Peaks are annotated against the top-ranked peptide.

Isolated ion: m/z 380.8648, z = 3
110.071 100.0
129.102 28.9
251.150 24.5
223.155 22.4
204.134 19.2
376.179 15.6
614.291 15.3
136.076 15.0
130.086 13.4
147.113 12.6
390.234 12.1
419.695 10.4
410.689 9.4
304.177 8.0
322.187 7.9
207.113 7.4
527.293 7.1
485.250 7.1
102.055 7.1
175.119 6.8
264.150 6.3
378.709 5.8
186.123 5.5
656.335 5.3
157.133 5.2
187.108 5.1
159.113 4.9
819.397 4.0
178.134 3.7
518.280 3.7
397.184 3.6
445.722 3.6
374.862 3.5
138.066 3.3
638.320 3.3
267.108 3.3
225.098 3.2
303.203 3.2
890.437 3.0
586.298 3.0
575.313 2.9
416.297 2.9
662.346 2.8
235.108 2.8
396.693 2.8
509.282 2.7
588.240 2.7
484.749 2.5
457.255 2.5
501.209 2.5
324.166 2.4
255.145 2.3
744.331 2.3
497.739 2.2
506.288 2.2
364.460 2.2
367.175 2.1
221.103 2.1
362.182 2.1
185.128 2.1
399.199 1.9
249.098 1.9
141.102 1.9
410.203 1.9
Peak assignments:
y(1)+	147.113
y(2)+	204.134
y(3)+	303.203
y(4)+	390.234
y(5)+	527.293
y(5)++	264.150
y(6)+	656.335
y(7)+	819.397
y(7)++	410.203
y(8)+	890.437
y(8)++	445.722
b(2)+	251.150
b(3)+	322.187
b(4)+	485.250
b(5)+	614.291
b(6)++	376.179
b(7)++	419.695
b(9)++	497.739
y(1)-H2O+	129.102
y(1)-NH3+	130.086
y(2)-H2O+	186.123
y(2)-NH3+	187.108
y(5)-H2O+	509.282
y(5)-H2O++	255.145
y(6)-H2O+	638.320
b(3)-H2O+	304.177
b(6)-H2O++	367.175
b(7)-H2O++	410.689
a(2)+	223.155
a(4)+	457.255
a(5)+	586.298
p-H2O+++	374.862
internal LA-CO	157.133
internal LA	185.128
internal AY-CO	207.113
internal HS	225.098
internal AY	235.108
internal EH-H2O	249.098
internal EH	267.108
internal HSV	324.166
internal AYEH	501.209
imm E	102.055
imm H	110.071
imm Y	136.076
ID: HLAYEHSVGK
Probability correct: 99%
Monoisotopic mass: 1139.5724 Da
Error: +0.2 ppm
Cleavages seen: 8 of 9
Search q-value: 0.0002
Source protein: Perilipin-5 (PLIN5, Q00G26)
Protein positions: 210-219
Order not shown by the fragments: H1-L2

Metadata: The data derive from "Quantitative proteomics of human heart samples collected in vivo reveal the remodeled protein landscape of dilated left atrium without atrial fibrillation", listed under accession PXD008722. organism=Homo sapiens. The sample: material: right atrium biopsy; clinical group: mitral valve regurgitation; fraction: 1. Peptides were produced with trypsin as the protease. Setup: Q Exactive, HCD.